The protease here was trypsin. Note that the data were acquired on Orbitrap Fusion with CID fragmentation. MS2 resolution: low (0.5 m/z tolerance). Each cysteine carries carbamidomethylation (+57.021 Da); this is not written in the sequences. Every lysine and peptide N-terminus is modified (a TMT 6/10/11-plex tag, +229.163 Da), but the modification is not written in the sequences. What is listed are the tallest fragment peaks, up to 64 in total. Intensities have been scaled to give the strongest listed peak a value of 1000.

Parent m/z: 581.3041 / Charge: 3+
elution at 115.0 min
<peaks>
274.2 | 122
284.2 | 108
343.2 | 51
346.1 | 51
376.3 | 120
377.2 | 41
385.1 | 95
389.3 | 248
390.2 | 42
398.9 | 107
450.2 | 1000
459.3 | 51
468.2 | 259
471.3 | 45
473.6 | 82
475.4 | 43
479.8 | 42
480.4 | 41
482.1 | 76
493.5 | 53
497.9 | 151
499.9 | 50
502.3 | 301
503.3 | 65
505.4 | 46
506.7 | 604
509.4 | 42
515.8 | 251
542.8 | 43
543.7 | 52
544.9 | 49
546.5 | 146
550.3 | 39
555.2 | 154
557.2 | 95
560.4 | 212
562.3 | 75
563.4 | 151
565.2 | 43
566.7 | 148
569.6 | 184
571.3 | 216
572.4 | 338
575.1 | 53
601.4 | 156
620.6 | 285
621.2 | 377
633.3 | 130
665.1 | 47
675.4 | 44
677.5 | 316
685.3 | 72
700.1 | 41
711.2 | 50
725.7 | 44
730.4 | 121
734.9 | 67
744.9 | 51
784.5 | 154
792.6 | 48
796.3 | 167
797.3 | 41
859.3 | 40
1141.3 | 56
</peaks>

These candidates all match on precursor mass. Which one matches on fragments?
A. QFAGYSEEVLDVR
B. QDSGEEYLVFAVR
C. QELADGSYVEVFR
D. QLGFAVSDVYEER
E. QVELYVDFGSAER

(A)
In terms of matched b and y ions, the counts are 12 for A, 4 for B, 2 for C, 2 for D and 0 for E.

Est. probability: 98%
Peak annotations:
274.2	y2
389.3	y3
390.2	y3 isotope
398.9	b5++
473.6	y8++
497.9	b7-H2O++
502.3	y4
503.3	y4 isotope
505.4	b2
506.7	b7++
546.5	y9-H2O++
555.2	y9++
562.3	b8-H2O++
571.3	b8++
601.4	y5
621.2	b9++
633.3	b4
677.5	b10++
730.4	y6
734.9	b11++
784.5	b12++
796.3	b5
797.3	b5 isotope
859.3	y7